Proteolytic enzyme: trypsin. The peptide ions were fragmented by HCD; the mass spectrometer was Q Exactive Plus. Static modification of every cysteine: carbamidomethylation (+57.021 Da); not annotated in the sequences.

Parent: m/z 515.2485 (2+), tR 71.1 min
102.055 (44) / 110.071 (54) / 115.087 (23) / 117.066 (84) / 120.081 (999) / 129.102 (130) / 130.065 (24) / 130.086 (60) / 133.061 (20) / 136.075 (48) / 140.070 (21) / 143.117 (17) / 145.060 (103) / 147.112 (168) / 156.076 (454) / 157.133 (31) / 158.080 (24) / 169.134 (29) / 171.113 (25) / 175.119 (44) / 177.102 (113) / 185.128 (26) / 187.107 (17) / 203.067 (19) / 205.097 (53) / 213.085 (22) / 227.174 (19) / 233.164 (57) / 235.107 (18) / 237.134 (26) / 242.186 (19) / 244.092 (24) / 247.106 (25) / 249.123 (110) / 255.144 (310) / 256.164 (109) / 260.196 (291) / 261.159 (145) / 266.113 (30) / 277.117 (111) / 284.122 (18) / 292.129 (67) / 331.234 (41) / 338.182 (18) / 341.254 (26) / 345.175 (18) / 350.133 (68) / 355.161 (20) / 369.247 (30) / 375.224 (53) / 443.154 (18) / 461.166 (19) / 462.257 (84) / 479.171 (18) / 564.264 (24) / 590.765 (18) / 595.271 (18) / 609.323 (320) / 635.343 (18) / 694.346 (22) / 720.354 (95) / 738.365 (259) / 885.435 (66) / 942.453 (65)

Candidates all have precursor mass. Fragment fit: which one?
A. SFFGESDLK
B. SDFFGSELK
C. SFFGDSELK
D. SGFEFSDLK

D - SGFEFSDLK.

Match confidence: very strong, 99%
Peak identities:
120.081 immonium F
609.323 y5
260.196 y2
738.365 y6
147.112 y1
129.102 y1-18
177.102 int(GF-28)
277.117 int(FE)
249.123 int(FE-28)
145.060 b2
720.354 y6-18
117.066 a2
462.257 y4
350.133 int(FSD)
292.129 b3
885.435 y7
942.453 y8
130.086 y1-17
205.097 int(GF)
375.224 y3
102.055 immonium E
242.186 y2-18
203.067 int(SD)
235.107 int(FS)